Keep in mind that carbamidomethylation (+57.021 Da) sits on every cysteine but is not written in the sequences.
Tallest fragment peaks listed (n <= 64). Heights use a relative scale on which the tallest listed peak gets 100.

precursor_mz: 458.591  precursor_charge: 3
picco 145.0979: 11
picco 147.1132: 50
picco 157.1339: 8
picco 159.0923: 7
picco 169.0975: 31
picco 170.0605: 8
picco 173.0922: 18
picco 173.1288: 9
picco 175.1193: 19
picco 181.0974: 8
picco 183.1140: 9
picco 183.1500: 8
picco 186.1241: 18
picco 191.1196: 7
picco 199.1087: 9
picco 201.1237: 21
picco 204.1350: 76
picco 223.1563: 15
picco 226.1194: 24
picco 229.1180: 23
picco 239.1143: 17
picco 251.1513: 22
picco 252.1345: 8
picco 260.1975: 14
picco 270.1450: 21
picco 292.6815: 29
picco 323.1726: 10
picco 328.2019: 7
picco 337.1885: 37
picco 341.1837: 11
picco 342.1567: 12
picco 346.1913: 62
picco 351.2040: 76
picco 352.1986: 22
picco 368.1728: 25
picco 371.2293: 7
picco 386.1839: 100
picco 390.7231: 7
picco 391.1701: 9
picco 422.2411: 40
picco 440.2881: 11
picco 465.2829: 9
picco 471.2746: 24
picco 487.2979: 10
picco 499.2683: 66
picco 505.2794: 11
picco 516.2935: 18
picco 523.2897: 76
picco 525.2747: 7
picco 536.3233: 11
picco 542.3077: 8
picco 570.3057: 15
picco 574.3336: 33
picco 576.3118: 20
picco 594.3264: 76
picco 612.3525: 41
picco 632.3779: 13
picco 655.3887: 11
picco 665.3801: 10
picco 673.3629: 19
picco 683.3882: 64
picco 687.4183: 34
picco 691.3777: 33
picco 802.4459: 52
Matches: {"FTHILAPATAFGK": "almost certain"}
Modifications: none
Molecular formula: C66H100N16O16
Calculated monoisotopic mass: 1372.7503 Da
Share of listed intensity explained: 70%
Bonds covered: 10 of 12
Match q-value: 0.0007
Protein's organism: Bombyx mori
Residues whose order the peaks leave open: F1-H3
Interpreted peaks: 145.0979: int. AT-CO, 147.1132: y1, 169.0975: int. AP, 173.0922: int. AT, 186.1241: y2-H2O, 204.1350: y2, 223.1563: int. HI-CO, 239.1143: int. TH, 251.1513: int. HI, 252.1345: int. PAT-H2O, 270.1450: int. PAT, 337.1885: y7-H2O^2+, 341.1837: int. APAT, 346.1913: y7^2+, 351.2040: y3, 352.1986: int. THI, 368.1728: b3-H2O, 386.1839: b3, 390.7231: b7^2+, 422.2411: y4, 465.2829: int. THIL, 471.2746: a4, 499.2683: b4, 505.2794: y5-H2O, 523.2897: y5, 576.3118: y6-H2O, 594.3264: y6, 612.3525: b5, 665.3801: b6-H2O, 673.3629: y7-H2O, 683.3882: b6, 691.3777: y7

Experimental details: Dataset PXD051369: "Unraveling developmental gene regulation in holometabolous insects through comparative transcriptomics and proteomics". Species sampled: Bombyx mori. The sample: material: whole animal; time: pupa, day 3 post-pupation; stage: pupa. Digested with trypsin. Note that the data were acquired on Orbitrap Exploris 480 with HCD fragmentation.